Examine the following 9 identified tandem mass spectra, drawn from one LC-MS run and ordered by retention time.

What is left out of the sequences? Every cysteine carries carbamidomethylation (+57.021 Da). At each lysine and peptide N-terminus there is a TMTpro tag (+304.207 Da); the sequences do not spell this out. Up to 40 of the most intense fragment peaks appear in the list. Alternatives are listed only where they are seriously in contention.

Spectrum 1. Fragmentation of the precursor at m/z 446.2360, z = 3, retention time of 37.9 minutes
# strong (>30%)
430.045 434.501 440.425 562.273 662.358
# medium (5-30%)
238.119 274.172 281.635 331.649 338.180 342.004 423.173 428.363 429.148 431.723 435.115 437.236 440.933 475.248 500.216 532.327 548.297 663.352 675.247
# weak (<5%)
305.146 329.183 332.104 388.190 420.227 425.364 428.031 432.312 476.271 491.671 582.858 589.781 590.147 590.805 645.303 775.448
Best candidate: ENNLSHYR
Confidence: 0.99
PTMs: only the fixed ones | Bond coverage: 5 of 7 | Protein: Phosphatase (KY5_2911, A0A291Q8A0) | Location: 30-37 | Precursor neutral mass: 1335.686 Da
Labelled peaks: 338.18 = y2, 475.25 = y3, 238.12 = y3(2+), 562.27 = y4, 281.64 = y4(2+), 548.30 = b2, 662.36 = b3, 775.45 = b4, 329.18 = y5-H2O(2+), 645.30 = b3-NH3, 663.35 = b3 iso1

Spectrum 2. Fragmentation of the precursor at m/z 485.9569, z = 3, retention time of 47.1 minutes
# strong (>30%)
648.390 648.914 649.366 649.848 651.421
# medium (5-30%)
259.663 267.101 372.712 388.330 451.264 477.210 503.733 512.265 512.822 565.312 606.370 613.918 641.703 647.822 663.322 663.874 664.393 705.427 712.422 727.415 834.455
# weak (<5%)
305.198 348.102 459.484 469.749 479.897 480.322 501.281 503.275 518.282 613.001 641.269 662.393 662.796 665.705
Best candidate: GRPEFNK
Confidence: 0.90
PTMs: only the fixed ones | Bond coverage: 3 of 6 | Protein: Transcription termination factor Rho (rho, A0A291QGB5) | Location: 382-388 | Precursor neutral mass: 1454.849 Da
Labelled peaks: 712.42 = y3, 469.75 = y5(2+), 259.66 = b2(2+), 372.71 = b4(2+), 503.28 = b6(2+), 501.28 = b2-NH3, 727.42 = b4-NH3

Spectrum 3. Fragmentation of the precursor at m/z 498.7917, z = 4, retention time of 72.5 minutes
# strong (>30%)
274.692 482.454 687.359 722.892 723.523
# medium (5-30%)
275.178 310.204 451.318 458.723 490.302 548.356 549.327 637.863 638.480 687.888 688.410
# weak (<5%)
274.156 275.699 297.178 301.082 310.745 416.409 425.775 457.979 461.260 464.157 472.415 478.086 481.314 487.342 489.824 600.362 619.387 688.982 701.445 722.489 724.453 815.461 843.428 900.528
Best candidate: TVEAFAHDVVAPK
Confidence: 0.85
PTMs: only the fixed ones | Bond coverage: 4 of 12 | Protein: Isovaleryl-CoA dehydrogenase (KY5_2919, A0A291Q8X0) | Location: 15-27 | Precursor neutral mass: 1991.138 Da
Labelled peaks: 451.32 = y1, 548.36 = y2, 274.69 = y2(2+), 619.39 = y3, 310.20 = y3(2+), 637.86 = b9(2+), 687.36 = b10(2+), 722.89 = b11(2+), 701.45 = y4-NH3

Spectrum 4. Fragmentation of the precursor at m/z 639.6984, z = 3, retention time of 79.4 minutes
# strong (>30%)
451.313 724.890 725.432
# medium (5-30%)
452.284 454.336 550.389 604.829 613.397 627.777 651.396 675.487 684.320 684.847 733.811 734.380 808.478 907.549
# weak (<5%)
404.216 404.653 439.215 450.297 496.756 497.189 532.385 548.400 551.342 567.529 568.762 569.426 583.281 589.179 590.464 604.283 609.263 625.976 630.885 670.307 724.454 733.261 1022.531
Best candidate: VSFGIVDDETVK
Confidence: 0.90
PTMs: only the fixed ones | Bond coverage: 4 of 11 | Protein: Nucleoside ABC transporter, periplasmic nucleoside-binding protein (KY5_5018, A0A291QET9) | Location: 125-136 | Precursor neutral mass: 1916.073 Da
Labelled peaks: 451.31 = y1, 550.39 = y2, 808.48 = b5, 907.55 = b6, 532.39 = y2-H2O, 496.76 = y6-H2O(2+)

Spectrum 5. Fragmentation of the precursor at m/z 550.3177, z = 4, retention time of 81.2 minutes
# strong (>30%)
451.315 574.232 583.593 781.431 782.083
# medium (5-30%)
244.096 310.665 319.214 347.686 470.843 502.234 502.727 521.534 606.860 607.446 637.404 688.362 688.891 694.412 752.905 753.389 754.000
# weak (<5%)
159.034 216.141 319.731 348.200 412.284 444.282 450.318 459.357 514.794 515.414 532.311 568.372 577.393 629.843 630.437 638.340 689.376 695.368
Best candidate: LAELRPEVYEGWK
Confidence: 0.90
PTMs: only the fixed ones | Bond coverage: 5 of 12 | Protein: TraB protein (KY5_2571, A0A291Q7A6) | Location: 688-700 | Precursor neutral mass: 2197.242 Da
Labelled peaks: 451.32 = y1, 637.40 = y2, 694.41 = y3, 444.28 = b5(2+), 606.86 = b8(2+), 752.91 = b10(2+), 781.43 = b11(2+)

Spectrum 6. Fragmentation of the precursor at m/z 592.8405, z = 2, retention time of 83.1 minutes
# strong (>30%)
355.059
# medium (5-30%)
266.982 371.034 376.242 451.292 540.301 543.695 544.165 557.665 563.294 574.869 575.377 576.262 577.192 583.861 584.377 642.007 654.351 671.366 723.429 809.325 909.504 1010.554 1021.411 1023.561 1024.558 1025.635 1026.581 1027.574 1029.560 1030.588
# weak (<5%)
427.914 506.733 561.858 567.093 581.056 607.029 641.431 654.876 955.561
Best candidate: ALSFWTR
Confidence: 0.90
PTMs: only the fixed ones | Bond coverage: 4 of 6 | Protein: Transcriptional regulator, TetR family (KY5_0805, A0A291Q2S7) | Location: 191-197 | Precursor neutral mass: 1183.666 Da
Labelled peaks: 376.24 = b1, 723.43 = b4, 909.50 = b5, 1010.55 = b6

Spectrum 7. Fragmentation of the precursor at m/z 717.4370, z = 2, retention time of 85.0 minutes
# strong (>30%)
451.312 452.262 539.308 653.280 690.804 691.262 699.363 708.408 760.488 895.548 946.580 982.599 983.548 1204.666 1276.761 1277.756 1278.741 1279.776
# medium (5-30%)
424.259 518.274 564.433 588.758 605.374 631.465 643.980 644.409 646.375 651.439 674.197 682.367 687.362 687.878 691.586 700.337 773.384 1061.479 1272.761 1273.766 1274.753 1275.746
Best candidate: FSPFSLK
Confidence: 0.99
PTMs: only the fixed ones | Bond coverage: 4 of 6 | Protein: Uncharacterized protein (KY5_2021, A0A291Q5P7) | Location: 87-93 | Precursor neutral mass: 1432.859 Da
Labelled peaks: 451.31 = y1, 651.44 = y3, 895.55 = y5, 982.60 = y6, 452.26 = b1, 539.31 = b2, 983.55 = b6, 708.41 = parent-H2O(2+)

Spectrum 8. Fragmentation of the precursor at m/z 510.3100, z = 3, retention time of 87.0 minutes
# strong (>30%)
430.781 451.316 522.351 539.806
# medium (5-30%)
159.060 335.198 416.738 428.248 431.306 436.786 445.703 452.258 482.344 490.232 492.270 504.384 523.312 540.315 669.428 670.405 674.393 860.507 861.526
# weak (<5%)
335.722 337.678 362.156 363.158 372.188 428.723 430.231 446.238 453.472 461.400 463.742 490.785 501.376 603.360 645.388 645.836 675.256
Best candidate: GLQAWFAK
Confidence: 0.99
PTMs: only the fixed ones | Bond coverage: 5 of 7 | Protein: Putative DNA polymerase III (KY5_1320, A0A291Q4A3) | Location: 213-220 | Precursor neutral mass: 1527.908 Da
Labelled peaks: 451.32 = y1, 522.35 = y2, 669.43 = y3, 428.25 = y4(2+), 603.36 = b3, 674.39 = b4, 860.51 = b5

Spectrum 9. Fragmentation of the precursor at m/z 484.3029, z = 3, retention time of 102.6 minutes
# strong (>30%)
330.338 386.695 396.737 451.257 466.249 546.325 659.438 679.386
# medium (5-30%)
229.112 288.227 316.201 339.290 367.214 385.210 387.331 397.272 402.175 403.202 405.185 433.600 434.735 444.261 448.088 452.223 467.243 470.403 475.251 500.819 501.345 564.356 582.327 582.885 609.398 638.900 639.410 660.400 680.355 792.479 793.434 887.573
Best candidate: LAGIIDLYIR
Confidence: 0.90
PTMs: only the fixed ones | Bond coverage: 4 of 9 | Protein: Diaminobutyrate-pyruvate transaminase & L-2,4-diaminobutyrate decarboxylase (KY5_6408c, A0A291QIU2) | Location: 80-89 | Precursor neutral mass: 1449.887 Da
Labelled peaks: 451.26 = y3, 564.36 = y4, 679.39 = y5, 792.48 = y6, 396.74 = y6(2+), 659.44 = b4, 887.57 = b6, 444.26 = y7-H2O(2+)

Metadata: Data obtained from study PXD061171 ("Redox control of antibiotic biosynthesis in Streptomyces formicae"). The sample originates from Streptomyces formicae. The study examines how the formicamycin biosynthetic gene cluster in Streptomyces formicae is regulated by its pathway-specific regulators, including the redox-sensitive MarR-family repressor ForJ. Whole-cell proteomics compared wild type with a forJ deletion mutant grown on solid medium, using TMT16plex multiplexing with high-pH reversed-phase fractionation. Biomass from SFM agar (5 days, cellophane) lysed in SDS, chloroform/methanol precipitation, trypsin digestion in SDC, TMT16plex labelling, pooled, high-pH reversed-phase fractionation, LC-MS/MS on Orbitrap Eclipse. Sample details: material: whole-cell biomass; medium: SFM agar; time: 5 days growth. Digested with trypsin. MS/MS on Orbitrap Eclipse, fragmentation by CID.